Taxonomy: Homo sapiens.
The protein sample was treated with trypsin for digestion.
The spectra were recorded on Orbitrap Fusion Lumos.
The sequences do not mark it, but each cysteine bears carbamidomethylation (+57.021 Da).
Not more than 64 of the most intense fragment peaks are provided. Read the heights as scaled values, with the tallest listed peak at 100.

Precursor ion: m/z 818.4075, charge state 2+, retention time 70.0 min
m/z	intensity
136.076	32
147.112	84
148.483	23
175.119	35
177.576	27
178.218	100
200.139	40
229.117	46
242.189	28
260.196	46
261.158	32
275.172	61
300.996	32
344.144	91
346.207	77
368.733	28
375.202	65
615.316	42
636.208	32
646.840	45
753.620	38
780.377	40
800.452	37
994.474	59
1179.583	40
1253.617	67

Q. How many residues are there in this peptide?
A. 14 residues long.

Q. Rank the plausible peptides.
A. VEDLGKVDFEDEIK
Reliability: 0.99

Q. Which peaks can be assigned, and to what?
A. 147.112 (y1) | 260.196 (y2) | 780.377 (y6) | 994.474 (y8) | 1179.583 (y10) | 646.840 (y11^2) | 229.117 (b2) | 344.144 (b3)

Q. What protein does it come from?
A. WD repeat-containing protein 48 (WDR48, Q8TAF3), residues 395 to 408.